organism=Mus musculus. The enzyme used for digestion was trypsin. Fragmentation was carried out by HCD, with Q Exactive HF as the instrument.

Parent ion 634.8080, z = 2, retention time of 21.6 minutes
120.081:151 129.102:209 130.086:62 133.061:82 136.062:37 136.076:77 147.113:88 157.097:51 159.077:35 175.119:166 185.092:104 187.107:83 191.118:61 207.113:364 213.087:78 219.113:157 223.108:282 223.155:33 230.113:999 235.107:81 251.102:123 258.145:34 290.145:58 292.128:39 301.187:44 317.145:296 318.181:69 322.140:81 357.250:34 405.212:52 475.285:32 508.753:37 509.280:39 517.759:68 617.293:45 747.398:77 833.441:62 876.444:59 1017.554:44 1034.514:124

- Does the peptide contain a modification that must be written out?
  None to report.

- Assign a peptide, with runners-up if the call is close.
  SFGTELSKEDR (prob. 99%)

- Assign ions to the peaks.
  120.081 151 imm. F
129.102 209 unknown
130.086 62 unknown
133.061 82 unknown
136.062 37 unknown
136.076 77 unknown
147.113 88 unknown
157.097 51 unknown
159.077 35 unknown
175.119 166 y1
185.092 104 unknown
187.107 83 unknown
191.118 61 unknown
207.113 364 a2
213.087 78 unknown
219.113 157 unknown
223.108 282 unknown
223.155 33 unknown
230.113 999 unknown
235.107 81 b2
251.102 123 unknown
258.145 34 unknown
290.145 58 y2
292.128 39 b3
301.187 44 unknown
317.145 296 unknown
318.181 69 unknown
322.140 81 unknown
357.250 34 unknown
405.212 52 unknown
475.285 32 unknown
508.753 37 y9-H2O^2
509.280 39 unknown
517.759 68 y9^2
617.293 45 b6-H2O
747.398 77 y6
833.441 62 unknown
876.444 59 y7
1017.554 44 unknown
1034.514 124 y9

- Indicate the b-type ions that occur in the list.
  b2 and b3.

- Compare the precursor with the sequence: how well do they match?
  The theoretical value, m/z 634.8095, yields a relative error of -2.4 ppm.